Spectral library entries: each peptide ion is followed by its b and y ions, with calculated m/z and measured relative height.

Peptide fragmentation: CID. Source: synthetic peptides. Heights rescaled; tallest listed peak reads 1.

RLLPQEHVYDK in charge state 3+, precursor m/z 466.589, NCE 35
147.113	0.08 = y1
262.140	0.05 = y2
262.639	0.02 = y4++
270.192	0.03 = b2
304.698	0.01 = b5++
331.169	0.21 = y5++
369.219	0.01 = b6++
383.277	0.44 = b3
395.690	0.03 = y6++
425.203	0.20 = y3
437.748	0.56 = b7++
480.329	0.02 = b4
487.283	0.34 = b8++
508.246	0.10 = y8++
524.271	0.22 = y4
564.788	0.02 = y9++
568.814	0.21 = b9++
608.388	0.16 = b5
626.328	1.00 = b10++
661.330	0.14 = y5
737.430	0.23 = b6
790.373	0.08 = y6
874.489	0.05 = b7
1015.484	0.02 = y8

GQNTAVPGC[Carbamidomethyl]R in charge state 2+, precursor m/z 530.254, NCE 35
186.087	0.02 = b2
300.130	0.01 = b3
401.178	0.05 = b4
437.714	0.03 = y8++
472.215	0.12 = b5
489.224	1.00 = y4
571.283	0.46 = b6
588.292	0.26 = y5
659.329	0.11 = y6
760.377	0.04 = y7
874.420	0.07 = y8

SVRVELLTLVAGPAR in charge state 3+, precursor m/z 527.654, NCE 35
285.672	0.02 = y6++
342.706	0.02 = b6++
343.209	0.16 = y3
392.737	0.02 = y8++
399.248	0.03 = b7++
400.230	1.00 = y4
442.277	0.02 = b4
449.771	0.04 = b8++
471.267	0.37 = y5
506.314	0.19 = b9++
555.848	0.39 = b10++
570.336	0.15 = y6
571.320	0.04 = b5
591.366	1.00 = b11++
619.877	0.32 = y12++
668.403	0.04 = b13++
683.420	0.02 = y7
684.404	0.02 = b6
703.922	0.01 = b14++
797.488	0.02 = b7
898.536	0.02 = b8
1011.620	0.03 = b9